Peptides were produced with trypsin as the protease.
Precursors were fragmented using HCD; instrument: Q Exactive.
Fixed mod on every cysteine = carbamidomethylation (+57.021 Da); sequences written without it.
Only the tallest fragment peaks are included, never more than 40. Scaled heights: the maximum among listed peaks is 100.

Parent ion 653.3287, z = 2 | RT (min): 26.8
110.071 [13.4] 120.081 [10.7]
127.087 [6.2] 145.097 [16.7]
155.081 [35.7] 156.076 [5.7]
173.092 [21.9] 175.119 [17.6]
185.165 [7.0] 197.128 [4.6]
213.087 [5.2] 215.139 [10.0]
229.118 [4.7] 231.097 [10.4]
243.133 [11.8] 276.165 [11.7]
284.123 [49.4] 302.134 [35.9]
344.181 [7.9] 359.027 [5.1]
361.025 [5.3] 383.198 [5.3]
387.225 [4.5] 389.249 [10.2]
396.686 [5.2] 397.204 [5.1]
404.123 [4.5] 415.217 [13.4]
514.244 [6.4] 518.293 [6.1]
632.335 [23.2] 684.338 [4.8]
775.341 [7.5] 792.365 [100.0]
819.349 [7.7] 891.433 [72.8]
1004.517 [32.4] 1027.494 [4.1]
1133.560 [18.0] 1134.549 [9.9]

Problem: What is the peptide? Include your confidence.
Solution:
1. ATELVCNEITR [very strong]

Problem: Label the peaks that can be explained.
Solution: 145.097 [a2] | 155.081 [b2-18] | 173.092 [b2] | 175.119 [y1] | 197.128 [internal-IT-18] | 213.087 [internal-TE-18] | 215.139 [internal-IT] | 231.097 [internal-TE] | 243.133 [internal-EL] | 276.165 [y2] | 284.123 [b3-18] | 302.134 [b3] | 344.181 [internal-TEL] | 387.225 [a4] | 389.249 [y3] | 396.686 [y6^2] | 397.204 [b4-18] | 404.123 [internal-CNE] | 415.217 [b4] | 518.293 [y4] | 632.335 [y5] | 775.341 [y6-17] | 792.365 [y6] | 891.433 [y7] | 1004.517 [y8] | 1133.560 [y9]

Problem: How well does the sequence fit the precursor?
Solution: Referenced to the computed m/z of 653.3270, the error is +2.6 ppm.

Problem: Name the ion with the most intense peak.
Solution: m/z 792.365 is identified as y6, representing the last 6 residues (CNEITR), charge 1+.

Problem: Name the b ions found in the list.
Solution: b2, b3 and b4.